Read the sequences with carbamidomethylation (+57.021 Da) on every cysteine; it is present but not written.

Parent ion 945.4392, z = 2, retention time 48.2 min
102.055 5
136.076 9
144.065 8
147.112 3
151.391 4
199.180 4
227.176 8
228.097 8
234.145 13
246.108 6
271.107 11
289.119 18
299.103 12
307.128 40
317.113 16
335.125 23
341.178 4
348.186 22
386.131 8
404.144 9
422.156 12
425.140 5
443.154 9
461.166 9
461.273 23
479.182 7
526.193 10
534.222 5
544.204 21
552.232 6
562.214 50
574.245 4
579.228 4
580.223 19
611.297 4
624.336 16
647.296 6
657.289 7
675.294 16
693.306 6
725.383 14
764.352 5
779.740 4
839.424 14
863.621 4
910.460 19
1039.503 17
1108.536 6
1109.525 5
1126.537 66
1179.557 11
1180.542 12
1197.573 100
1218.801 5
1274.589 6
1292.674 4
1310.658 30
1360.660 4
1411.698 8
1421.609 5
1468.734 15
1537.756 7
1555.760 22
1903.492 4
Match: (ac)-EYSGTIASEANTYLNSK (confidence 0.99)
Elemental formula: C81H124N20O32; Monoisotopic mass: 1888.8691 Da; Precursor error: -2.8 ppm; Share of listed intensity explained: 79%; Bonds covered: 15 of 16; Taxon: Homo sapiens; Measured neutral mass: 1888.864 Da
Peak labels:
- y1, 147.112
- y2, 234.145
- y3, 348.186
- y4, 461.273
- y5, 624.336
- y6, 725.383
- y7, 839.424
- y8, 910.460
- y9, 1039.503
- y10, 1126.537
- y11, 1197.573
- y12, 1310.658
- y13, 1411.698
- y14, 1468.734
- y15, 1555.760
- b2, 335.125
- b3, 422.156
- b4, 479.182
- b5, 580.223
- b6, 693.306
- b7, 764.352
- y10-H2O, 1108.536
- y10-NH3, 1109.525
- y11-H2O, 1179.557
- y11-NH3, 1180.542
- y15-H2O, 1537.756
- b2-H2O, 317.113
- b3-H2O, 404.144
- b4-H2O, 461.166
- b5-H2O, 562.214
- b6-H2O, 675.294
- a1, 144.065
- a2, 307.128
- a5, 552.232
- internal-SGT-H2O, 228.097
- internal-SGT, 246.108
- immonium E, 102.055
- immonium Y, 136.076

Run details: Material from Homo sapiens was analysed. Proteins were digested with trypsin. Fragmentation was carried out by HCD.